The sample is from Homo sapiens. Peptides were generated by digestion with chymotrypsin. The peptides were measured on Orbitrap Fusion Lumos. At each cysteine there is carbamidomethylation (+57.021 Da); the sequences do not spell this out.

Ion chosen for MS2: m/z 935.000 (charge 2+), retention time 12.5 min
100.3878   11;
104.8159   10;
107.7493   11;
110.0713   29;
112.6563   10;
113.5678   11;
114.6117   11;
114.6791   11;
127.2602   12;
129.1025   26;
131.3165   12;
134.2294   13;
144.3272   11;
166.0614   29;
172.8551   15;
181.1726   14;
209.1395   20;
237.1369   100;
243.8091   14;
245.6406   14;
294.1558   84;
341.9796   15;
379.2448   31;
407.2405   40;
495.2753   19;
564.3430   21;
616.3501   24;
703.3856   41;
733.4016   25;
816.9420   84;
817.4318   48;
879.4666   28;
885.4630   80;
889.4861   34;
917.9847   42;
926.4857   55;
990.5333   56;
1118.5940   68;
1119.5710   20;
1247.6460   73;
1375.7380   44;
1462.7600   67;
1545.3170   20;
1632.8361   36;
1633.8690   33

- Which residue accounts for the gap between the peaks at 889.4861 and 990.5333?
  Gap of 101.0472 observed, consistent with residue mass 101.0477 for threonine (T).

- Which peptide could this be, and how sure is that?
  VHGLSKEQTSVSGAQKGR
Confidence: near certain, 99%
Next best: none in contention

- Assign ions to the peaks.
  [(616.3501, "y6+"), (703.3856, "y7+"), (889.4861, "y9+"), (990.5333, "y10+"), (1118.5940, "y11+"), (1247.6460, "y12+"), (1375.7380, "y13+"), (1462.7600, "y14+"), (816.9420, "y16++"), (885.4630, "y17++"), (237.1369, "b2+"), (294.1558, "b3+"), (407.2405, "b4+"), (879.4666, "b8+"), (733.4016, "b7-H2O+"), (209.1395, "a2+"), (379.2448, "a4+"), (926.4857, "parent-NH3++"), (110.0713, "imm(H)")]

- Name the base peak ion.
  m/z 237.1369 is assigned as b2+, that is, the first 2 residues (VH), charge 1+.

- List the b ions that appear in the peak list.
  b2, b3, b4 and b8.